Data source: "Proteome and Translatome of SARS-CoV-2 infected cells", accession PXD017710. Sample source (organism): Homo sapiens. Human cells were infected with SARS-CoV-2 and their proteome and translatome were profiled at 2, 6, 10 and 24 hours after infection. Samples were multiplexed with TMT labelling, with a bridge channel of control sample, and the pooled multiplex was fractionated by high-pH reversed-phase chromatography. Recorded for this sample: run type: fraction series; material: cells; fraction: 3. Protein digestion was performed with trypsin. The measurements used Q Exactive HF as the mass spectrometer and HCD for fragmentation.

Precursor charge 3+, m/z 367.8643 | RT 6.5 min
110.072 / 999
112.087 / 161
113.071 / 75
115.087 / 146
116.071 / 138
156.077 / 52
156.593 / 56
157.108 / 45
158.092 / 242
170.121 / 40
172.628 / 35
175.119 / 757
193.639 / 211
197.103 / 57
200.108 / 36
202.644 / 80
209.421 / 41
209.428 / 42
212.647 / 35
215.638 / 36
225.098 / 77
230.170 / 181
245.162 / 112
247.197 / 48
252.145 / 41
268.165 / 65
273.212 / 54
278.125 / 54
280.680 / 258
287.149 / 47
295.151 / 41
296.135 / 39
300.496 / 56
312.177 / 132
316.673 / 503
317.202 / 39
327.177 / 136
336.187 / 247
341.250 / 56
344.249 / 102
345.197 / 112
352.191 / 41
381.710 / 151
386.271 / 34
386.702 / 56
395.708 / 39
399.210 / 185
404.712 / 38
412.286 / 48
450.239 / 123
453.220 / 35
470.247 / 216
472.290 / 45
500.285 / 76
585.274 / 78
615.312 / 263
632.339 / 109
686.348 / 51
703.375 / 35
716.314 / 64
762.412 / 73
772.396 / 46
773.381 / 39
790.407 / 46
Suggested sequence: [TMT6plex]-RMDASHR (99%)
Mass error: -0.1 ppm
Cleavages seen: 6 of 6
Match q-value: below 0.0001
Protein match: Aldehyde dehydrogenase, mitochondrial (ALDH2, P05091)
Organism: Homo sapiens
Measured neutral mass: 1100.571 Da
Stretches of unproven order: none
Ion assignments: y_1 175.12 | y_2 312.18 | y_2(2+) 156.59 | y_3 399.21 | y_3(2+) 200.11 | y_4 470.25 | y_5 585.27 | y_6 716.31 | b_1 386.27 | b_1(2+) 193.64 | b_3 632.34 | b_3(2+) 316.67 | b_4 703.38 | b_4(2+) 352.19 | b_5 790.41 | b_5(2+) 395.71 | y_1-18 157.11 | y_1-17 158.09 | y_2-17 295.15 | y_4-17 453.22 | b_2-17 500.29 | b_3-17 615.31 | b_4-17 686.35 | b_5-18 772.40 | b_5-17 773.38 | b_5-18(2+) 386.70 | a_5 762.41 | internal SH-28 197.10 | internal SH 225.10 | internal ASH-18 278.13 | internal ASH 296.14 | imm(H) 110.07 | imm(R-17) 112.09 | tag ion 230.17